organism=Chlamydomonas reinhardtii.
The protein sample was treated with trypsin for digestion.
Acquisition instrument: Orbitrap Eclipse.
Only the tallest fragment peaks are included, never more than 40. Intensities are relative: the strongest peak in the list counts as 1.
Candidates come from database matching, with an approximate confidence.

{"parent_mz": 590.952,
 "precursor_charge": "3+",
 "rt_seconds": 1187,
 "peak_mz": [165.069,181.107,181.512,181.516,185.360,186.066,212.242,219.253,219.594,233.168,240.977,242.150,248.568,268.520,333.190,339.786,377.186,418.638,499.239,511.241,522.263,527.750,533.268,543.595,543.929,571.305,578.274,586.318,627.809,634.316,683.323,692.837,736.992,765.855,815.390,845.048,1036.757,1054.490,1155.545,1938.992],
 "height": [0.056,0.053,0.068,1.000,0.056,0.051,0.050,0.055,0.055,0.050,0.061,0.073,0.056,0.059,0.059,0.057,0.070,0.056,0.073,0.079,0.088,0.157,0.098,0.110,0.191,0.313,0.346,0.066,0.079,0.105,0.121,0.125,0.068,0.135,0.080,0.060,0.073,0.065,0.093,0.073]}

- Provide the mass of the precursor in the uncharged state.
  The neutral mass is 1769.834 Da, from (m/z − 1.00728) × 3.

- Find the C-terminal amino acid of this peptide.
  Arginine, i.e. R.

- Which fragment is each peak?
  333.190 -> y3; 533.268 -> y5; 634.316 -> y6; 499.239 -> y9 2+; 1054.490 -> y10; 527.750 -> y10 2+; 1155.545 -> y11; 578.274 -> y11 2+; 627.809 -> y12 2+; 543.595 -> y15 3+; 242.150 -> b3; 377.186 -> y7-H2O 2+; 683.323 -> y13-NH3 2+; 543.929 -> y15 3+ isotope

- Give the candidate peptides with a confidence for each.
  AAVM(+15.99)QVTGPEHTAEGTR, 0.99